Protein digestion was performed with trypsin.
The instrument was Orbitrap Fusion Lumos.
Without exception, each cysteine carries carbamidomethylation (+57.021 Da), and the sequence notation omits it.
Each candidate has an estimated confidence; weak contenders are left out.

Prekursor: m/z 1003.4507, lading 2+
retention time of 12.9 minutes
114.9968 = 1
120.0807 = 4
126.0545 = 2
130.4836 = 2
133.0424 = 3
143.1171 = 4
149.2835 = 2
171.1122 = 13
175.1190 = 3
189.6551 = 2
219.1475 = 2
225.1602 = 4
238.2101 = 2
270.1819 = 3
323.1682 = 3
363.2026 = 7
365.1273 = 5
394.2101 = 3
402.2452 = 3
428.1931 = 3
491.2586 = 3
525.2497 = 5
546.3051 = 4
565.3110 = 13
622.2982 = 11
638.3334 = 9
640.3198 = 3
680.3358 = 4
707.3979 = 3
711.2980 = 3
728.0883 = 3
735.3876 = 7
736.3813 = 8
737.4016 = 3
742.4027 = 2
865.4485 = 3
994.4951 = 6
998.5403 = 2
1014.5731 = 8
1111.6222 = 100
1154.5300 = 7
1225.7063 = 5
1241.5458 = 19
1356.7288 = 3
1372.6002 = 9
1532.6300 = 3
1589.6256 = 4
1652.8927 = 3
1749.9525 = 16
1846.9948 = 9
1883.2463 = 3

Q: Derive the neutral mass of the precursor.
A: 2004.887 Da, found by subtracting 1.00728 from the m/z and multiplying the difference by 2.

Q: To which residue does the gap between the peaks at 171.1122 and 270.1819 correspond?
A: Spacing 99.0697 -> valine (V), residue mass 99.0684.

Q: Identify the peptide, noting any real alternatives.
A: VAVFGCMSCNSLDYNLR
Certainty: 0.99

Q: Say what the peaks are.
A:
1241.5458 → y10
171.1122 → b2
565.3110 → y4
1372.6002 → y11
1154.5300 → y9
994.4951 → y8
365.1273 → int(FGC)
680.3358 → y5
120.0807 → immonium F
143.1171 → a2
270.1819 → b3
1532.6300 → y12
402.2452 → y3
175.1190 → y1
133.0424 → immonium C(cam)